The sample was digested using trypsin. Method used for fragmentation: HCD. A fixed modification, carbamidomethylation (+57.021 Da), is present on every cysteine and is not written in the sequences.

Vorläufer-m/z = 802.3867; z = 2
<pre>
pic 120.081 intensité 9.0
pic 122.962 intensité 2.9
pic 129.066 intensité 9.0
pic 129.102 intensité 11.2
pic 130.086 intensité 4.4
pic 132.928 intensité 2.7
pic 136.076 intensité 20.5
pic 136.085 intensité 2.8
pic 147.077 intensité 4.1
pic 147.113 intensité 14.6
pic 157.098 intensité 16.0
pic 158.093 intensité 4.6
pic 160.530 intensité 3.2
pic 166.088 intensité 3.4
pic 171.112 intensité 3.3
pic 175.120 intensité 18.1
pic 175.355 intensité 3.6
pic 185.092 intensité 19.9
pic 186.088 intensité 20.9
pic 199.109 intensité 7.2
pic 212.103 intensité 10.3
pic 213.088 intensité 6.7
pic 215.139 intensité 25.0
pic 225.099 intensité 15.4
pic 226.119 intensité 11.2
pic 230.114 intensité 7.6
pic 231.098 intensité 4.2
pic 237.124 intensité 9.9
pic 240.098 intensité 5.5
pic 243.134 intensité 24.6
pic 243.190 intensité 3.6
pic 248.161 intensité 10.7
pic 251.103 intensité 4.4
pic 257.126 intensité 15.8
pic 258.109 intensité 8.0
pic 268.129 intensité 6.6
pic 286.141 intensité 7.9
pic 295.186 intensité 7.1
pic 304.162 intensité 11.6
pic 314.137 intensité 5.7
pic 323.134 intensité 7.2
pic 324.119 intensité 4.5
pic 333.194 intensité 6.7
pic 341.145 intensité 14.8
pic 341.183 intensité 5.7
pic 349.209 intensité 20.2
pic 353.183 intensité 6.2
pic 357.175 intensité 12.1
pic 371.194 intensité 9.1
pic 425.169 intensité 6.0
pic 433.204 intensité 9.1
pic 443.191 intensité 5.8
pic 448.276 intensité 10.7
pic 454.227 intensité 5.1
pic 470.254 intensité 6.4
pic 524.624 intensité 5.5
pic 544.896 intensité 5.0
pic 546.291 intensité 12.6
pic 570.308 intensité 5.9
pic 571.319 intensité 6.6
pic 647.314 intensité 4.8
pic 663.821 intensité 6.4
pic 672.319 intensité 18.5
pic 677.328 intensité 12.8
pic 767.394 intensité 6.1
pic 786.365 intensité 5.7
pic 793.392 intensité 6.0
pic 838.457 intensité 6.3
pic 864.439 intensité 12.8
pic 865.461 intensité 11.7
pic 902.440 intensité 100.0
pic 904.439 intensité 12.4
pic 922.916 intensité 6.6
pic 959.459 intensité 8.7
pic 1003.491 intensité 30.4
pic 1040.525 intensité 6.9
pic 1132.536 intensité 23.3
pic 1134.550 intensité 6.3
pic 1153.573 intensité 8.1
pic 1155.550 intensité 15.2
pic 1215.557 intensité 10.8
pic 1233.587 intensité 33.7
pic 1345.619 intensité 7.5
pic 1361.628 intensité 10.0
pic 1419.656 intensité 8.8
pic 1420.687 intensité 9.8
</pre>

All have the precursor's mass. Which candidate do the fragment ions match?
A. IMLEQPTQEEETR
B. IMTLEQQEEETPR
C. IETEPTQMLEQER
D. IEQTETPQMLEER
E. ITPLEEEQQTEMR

IEQTETPQMLEER, option D. Matched b and y ions stand at 1 for A, 1 for B, 4 for C, 12 for D and 2 for E.

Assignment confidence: near certain, 99%
Explained peaks: {"y_1-NH3": 158.093, "TP-CO internal": 171.112, "y_1": 175.120, "TP internal": 199.109, "QT-H2O internal": 212.103, "TE-H2O internal": 213.088, "a_2": 215.139, "PQ internal": 226.119, "QT internal": 230.114, "TE internal": 231.098, "EQ-H2O internal": 240.098, "b_2": 243.134, "EQ internal": 258.109, "y_2": 304.162, "b_3-H2O": 353.183, "b_3": 371.194, "y_3": 433.204, "b_4-H2O": 454.227, "y_4": 546.291, "y_11-H2O^2+": 672.319, "y_5": 677.328, "prec-H2O^2+": 793.392, "y_7": 902.440, "y_8": 1003.491, "y_9": 1132.536, "b_10-H2O": 1153.573, "y_10-H2O": 1215.557, "y_10": 1233.587, "y_11": 1361.628}